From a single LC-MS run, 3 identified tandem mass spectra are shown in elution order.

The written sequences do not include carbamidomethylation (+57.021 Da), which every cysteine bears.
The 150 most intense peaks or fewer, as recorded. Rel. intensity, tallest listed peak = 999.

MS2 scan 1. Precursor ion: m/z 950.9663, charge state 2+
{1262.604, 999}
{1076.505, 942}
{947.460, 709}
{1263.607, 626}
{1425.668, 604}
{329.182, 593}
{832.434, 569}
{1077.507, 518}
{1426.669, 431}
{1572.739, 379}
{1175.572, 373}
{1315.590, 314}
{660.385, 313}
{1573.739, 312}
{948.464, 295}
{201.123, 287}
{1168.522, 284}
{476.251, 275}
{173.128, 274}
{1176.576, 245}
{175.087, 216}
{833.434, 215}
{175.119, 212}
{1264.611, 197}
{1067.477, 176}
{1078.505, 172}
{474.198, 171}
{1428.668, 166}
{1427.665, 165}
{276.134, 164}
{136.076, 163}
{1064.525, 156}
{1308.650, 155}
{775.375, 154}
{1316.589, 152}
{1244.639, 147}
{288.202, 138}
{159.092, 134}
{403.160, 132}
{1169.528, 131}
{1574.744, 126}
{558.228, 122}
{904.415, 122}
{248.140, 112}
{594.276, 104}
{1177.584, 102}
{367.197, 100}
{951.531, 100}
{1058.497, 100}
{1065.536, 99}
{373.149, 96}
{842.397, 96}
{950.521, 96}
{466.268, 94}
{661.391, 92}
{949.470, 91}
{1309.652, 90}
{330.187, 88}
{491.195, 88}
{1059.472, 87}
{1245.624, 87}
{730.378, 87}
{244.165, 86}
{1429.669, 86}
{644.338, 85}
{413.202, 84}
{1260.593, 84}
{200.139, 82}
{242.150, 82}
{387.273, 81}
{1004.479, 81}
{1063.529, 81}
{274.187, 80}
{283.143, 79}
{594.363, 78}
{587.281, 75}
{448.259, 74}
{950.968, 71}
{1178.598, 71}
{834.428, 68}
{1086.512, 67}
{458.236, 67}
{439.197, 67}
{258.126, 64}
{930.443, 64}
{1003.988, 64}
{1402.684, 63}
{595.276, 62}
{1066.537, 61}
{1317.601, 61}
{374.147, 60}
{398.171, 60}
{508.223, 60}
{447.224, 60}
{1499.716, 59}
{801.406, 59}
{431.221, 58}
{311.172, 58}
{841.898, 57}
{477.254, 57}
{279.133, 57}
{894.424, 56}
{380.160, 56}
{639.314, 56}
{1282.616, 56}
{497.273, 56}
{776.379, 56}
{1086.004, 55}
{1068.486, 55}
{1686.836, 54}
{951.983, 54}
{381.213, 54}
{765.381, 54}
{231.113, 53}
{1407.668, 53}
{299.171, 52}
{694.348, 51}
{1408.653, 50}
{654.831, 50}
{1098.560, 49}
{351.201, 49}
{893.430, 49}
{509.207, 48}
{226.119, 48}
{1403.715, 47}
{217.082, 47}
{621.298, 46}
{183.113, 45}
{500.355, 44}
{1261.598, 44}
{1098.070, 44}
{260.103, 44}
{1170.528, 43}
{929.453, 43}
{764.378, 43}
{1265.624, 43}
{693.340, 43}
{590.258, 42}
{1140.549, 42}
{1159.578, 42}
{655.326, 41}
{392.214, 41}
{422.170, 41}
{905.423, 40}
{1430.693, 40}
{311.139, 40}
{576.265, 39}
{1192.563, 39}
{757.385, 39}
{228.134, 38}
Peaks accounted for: 136.076 immonium Y | 173.128 a2 | 175.119 y1 | 183.113 b2-H2O | 201.123 b2 | 242.150 internal-LQ | 248.140 internal-QF-CO | 274.187 y2 | 276.134 internal-QF | 283.143 internal-FY-CO | 311.139 internal-FY | 311.172 b3-H2O | 329.182 b3 | 330.187 b3 isotope | 380.160 internal-FYS-H2O | 387.273 y3 | 398.171 internal-FYS | 439.197 internal-QFY | 458.236 b4-H2O | 476.251 b4 | 477.254 b4 isotope | 500.355 y4 | 621.298 b5-H2O | 639.314 b5 | 660.385 y5 | 661.391 y5 isotope | 832.434 y7 | 833.434 y7 isotope | 841.898 y14-H2O++ | 842.397 y14-H2O++ isotope | 929.453 y8-H2O | 930.443 y8-NH3 | 947.460 y8 | 948.464 y8 isotope | 949.470 y8 2nd isotope | 1058.497 y9-H2O | 1059.472 y9-NH3 | 1076.505 y9 | 1077.507 y9 isotope | 1078.505 y9 2nd isotope | 1175.572 y10 | 1176.576 y10 isotope | 1177.584 y10 2nd isotope | 1262.604 y11 | 1263.607 y11 isotope | 1264.611 y11 2nd isotope | 1265.624 y11 3rd isotope | 1407.668 y12-H2O | 1408.653 y12-NH3 | 1425.668 y12 | 1426.669 y12 isotope | 1427.665 y12 2nd isotope | 1572.739 y13 | 1573.739 y13 isotope | 1574.744 y13 2nd isotope
Best hit: SLQFYSVEN[Deamidated]GDCLLVR [fairly high, 90%]
Likely also present: TDWALFTYEGNSNDIR (2+, m/z 951.44): 217.082 b2 | 288.202 y2 | 403.160 b3 | 474.198 b4 | 587.281 b5 | 904.415 y8 | 1067.477 y9 | 1168.522 y10 | 1315.590 y11 | 1428.668 y12 | 1499.716 y13

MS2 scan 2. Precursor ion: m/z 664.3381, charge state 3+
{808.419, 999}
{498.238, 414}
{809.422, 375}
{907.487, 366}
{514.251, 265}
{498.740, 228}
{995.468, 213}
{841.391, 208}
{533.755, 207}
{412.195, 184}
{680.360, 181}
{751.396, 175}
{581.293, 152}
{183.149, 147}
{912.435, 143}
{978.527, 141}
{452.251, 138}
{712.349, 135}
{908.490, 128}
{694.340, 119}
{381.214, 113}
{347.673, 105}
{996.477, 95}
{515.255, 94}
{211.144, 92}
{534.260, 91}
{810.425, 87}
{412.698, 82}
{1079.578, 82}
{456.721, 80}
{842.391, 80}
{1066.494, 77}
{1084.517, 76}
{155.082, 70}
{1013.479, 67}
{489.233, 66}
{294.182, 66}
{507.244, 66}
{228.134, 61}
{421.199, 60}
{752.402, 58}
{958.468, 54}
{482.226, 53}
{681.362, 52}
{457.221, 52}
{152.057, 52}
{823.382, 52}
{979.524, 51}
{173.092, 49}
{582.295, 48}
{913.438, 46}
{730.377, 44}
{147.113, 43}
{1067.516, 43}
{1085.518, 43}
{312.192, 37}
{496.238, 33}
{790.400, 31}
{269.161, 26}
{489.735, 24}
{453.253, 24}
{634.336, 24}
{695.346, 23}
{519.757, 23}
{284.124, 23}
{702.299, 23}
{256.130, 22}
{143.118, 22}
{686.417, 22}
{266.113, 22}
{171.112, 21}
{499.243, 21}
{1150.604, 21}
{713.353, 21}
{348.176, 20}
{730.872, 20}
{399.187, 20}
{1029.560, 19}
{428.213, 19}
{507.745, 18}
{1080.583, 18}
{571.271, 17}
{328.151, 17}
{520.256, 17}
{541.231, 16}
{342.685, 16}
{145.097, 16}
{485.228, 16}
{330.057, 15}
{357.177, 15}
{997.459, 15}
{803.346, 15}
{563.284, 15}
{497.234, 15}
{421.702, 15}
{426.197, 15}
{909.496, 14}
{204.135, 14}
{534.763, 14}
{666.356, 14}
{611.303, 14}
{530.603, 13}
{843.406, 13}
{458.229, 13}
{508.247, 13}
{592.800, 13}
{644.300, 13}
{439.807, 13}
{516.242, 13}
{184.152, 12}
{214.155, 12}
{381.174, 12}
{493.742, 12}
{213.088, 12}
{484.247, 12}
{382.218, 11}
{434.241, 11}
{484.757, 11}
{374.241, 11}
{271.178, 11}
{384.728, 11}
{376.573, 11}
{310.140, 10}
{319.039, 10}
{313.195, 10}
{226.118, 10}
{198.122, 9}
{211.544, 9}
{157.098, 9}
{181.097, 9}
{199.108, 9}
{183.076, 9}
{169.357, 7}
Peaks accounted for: 143.118 internal-AV-CO | 145.097 internal-AT-CO | 147.113 y1 | 155.082 internal-AT-H2O | 157.098 internal-VG | 171.112 internal-AV | 173.092 internal-AT | 181.097 internal-PT-H2O | 183.149 a2 | 184.152 a2 isotope | 199.108 internal-PT | 211.144 b2 | 213.088 internal-DP | 228.134 internal-AVG | 294.182 y2 | 310.140 internal-PTE-H2O | 312.192 b3 | 313.195 b3 isotope | 328.151 internal-PTE | 357.177 internal-GAVE | 381.214 y3 | 382.218 y3 isotope | 399.187 internal-PTEA | 434.241 y4-H2O | 452.251 y4 | 453.253 y4 isotope | 496.238 b5-H2O | 514.251 b5 | 515.255 b5 isotope | 563.284 y5-H2O | 571.271 internal-PTEATA | 581.293 y5 | 582.295 y5 isotope | 611.303 b6 | 680.360 y6 | 681.362 y6 isotope | 694.340 b7-H2O | 695.346 b7-H2O isotope | 712.349 b7 | 713.353 b7 isotope | 730.377 y15-H2O++ | 730.872 y15-H2O++ isotope | 751.396 y7 | 752.402 y7 isotope | 808.419 y8 | 809.422 y8 isotope | 810.425 y8 2nd isotope | 823.382 b8-H2O | 841.391 b8 | 842.391 b8 isotope | 907.487 y9 | 908.490 y9 isotope | 909.496 y9 2nd isotope | 912.435 b9 | 913.438 b9 isotope | 978.527 y10 | 979.524 y10 isotope | 995.468 b10-H2O | 996.477 b10-H2O isotope | 1013.479 b10 | 1079.578 y11 | 1080.583 y11 isotope | 1084.517 b11 | 1085.518 b11 isotope | 1150.604 y12
Best hit: PITSDPTEATAVGAVEASFK [high, 99%]

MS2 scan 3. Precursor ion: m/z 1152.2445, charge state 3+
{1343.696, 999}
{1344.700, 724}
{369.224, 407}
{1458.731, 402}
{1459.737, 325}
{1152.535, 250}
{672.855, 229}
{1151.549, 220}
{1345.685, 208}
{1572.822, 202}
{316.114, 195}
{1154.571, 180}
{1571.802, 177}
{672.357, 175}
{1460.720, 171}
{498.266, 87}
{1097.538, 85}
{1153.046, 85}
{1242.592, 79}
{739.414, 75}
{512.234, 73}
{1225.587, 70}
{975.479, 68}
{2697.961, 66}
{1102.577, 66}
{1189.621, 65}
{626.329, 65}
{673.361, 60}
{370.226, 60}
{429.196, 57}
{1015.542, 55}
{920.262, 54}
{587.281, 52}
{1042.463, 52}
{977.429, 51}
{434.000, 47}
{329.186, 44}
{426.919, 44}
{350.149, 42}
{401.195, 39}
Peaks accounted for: 316.114 b3 | 369.224 y3 | 370.226 y3 isotope | 429.196 b4 | 498.266 y4 | 512.234 b5-H2O | 626.329 y5 | 672.357 y12++ | 672.855 y12++ isotope | 673.361 y12++ 2nd isotope | 739.414 y6 | 1015.542 y8 | 1102.577 y9 | 1189.621 y10 | 1225.587 b11-NH3 | 1242.592 b11 | 1343.696 y12 | 1344.700 y12 isotope | 1458.731 y13 | 1459.737 y13 isotope | 1571.802 y14
Best hit: EDAITQQNTIQNEAVNLLDPGSSYLLQEPPR isolated at M+1 [fairly high, 90%]

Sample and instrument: The sample is from Homo sapiens. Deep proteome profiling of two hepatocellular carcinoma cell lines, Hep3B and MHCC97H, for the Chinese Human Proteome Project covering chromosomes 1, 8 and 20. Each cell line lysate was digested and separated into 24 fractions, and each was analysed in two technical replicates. Sample details: run type: fraction series; strain: MHCC97H; material: cells; health: hepatocellular carcinoma; method: Q Exactive, data-dependent LC-MS/MS; fraction: fraction 6. Peptides were fragmented with HCD.